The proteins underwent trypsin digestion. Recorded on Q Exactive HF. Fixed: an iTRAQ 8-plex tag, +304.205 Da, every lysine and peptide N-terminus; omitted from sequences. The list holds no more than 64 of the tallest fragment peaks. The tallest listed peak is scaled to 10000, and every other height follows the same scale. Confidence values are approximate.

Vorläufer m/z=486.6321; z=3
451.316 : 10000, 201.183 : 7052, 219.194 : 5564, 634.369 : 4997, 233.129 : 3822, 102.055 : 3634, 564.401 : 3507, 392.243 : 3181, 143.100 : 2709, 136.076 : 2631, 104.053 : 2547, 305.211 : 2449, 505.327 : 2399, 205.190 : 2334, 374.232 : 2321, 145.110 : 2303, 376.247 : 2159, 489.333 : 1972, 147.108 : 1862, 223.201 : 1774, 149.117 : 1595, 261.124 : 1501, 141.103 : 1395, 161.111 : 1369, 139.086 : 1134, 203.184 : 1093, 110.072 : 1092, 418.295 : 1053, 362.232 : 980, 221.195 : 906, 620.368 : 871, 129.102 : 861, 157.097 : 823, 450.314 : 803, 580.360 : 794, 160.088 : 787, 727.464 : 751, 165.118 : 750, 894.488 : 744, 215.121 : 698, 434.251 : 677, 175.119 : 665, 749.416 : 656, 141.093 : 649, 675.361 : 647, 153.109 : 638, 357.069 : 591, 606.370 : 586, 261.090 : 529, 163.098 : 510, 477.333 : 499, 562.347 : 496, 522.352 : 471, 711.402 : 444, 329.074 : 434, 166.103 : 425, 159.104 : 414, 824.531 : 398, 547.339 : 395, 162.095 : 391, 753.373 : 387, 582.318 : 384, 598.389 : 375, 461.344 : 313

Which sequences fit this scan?
SIEPYLK, 99%

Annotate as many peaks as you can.
102.055	immonium E
136.076	immonium Y
305.211	intact tag
392.243	b1
451.316	y1
477.333	a2
505.327	b2
564.401	y2
606.370	a3
634.369	b3
727.464	y3
894.488	b5

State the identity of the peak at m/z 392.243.
The ion b1 gives the peak at m/z 392.243; it corresponds to the first residue (S), charge 1+.

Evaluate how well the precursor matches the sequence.
theoretical_mz=486.6323; error=-0.4 ppm.

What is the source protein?
Succinate dehydrogenase [ubiquinone] iron-sulfur subunit, mitochondrial (A0A3Q1EWD1), residues 154 to 160 (shared; other genes: 1).

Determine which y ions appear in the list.
y1, y2 and y3.